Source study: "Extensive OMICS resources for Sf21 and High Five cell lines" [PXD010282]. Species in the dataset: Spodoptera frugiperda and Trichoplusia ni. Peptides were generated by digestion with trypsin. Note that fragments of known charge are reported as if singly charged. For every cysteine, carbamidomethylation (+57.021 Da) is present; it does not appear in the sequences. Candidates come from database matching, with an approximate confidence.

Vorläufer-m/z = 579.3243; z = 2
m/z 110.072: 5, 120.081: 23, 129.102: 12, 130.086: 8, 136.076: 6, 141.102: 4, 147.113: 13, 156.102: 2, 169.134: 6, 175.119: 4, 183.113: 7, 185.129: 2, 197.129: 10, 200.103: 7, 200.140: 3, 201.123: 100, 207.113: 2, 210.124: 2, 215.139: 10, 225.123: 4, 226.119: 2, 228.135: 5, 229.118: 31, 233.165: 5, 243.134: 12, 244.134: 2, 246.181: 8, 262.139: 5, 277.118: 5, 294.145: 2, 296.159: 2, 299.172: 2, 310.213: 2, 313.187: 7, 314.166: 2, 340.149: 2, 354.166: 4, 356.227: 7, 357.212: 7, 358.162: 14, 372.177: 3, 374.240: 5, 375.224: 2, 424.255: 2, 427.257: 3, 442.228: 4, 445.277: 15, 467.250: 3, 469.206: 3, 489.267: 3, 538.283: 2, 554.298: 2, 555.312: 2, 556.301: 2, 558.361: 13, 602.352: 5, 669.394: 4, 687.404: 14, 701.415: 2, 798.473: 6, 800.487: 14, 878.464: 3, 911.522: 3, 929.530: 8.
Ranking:
1. DLELELAQVK (99%)
Molecular formula: C51H88N12O18 | Monoisotopic mass: 1156.6340 Da | Matched intensity: 72% | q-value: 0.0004 | Order not fixed by the main ion series: D1-L2
Fragment matches:
y1-H2O: 129.102
y1-NH3: 130.086
y1: 147.113
int. LA: 185.129
int. AQ: 200.103
int. QV-CO: 200.140
a2: 201.123
int. LE-CO: 215.139
int. LE-H2O: 225.123
int. QV: 228.135
b2: 229.118
int. LE: 243.134
y2: 246.181
int. AQV: 299.172
int. LAQ: 313.187
b3-H2O: 340.149
int. ELE-H2O: 354.166
y3-H2O: 356.227
y3-NH3: 357.212
b3: 358.162
int. ELE: 372.177
y3: 374.240
int. LELA: 427.257
int. ELAQ: 442.228
y4: 445.277
y5: 558.361
y6-H2O: 669.394
y6: 687.404
y7: 800.487
y8-H2O: 911.522
y8: 929.530